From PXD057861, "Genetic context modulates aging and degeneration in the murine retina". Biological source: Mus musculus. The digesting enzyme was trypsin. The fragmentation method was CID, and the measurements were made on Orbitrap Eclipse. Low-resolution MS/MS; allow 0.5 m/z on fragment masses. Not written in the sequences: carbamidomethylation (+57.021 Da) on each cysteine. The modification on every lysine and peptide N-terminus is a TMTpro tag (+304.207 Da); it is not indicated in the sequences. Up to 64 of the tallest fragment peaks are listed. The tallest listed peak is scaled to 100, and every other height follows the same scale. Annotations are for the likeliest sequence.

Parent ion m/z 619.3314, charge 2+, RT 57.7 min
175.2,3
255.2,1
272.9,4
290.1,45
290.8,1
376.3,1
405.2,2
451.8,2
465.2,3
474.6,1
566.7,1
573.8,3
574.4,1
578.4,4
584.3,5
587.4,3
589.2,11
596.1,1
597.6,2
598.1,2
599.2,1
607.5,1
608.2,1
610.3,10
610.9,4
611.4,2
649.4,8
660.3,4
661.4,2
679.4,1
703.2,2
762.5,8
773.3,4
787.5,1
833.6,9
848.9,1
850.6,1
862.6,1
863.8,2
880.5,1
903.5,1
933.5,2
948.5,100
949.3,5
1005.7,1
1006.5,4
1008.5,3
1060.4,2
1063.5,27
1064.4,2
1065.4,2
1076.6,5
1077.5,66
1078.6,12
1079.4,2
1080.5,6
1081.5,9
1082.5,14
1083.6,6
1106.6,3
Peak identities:
175.2  y_1
290.1  y_2
405.2  y_3
589.2  y_5
660.3  y_6
773.3  y_7
465.2  b_1
578.4  b_2
649.4  b_3
762.5  b_4
833.6  b_5
948.5  b_6
1063.5  b_7
610.3  precursor-H2O++
661.4  y_6 iso1
1064.4  b_7 iso1
Proposed peptides:
  CLALADDR (0.99)
Modifications: only the fixed ones; Monoisotopic mass: 1236.6457 Da; Error: +2.0 ppm; Share of listed intensity explained: 55%; From protein: Core histone macro-H2A.1 (Macroh2a1, Q9QZQ8); Taxon: Mus musculus; Precursor neutral mass: 1236.648 Da; Specificity: one end was not made by the enzyme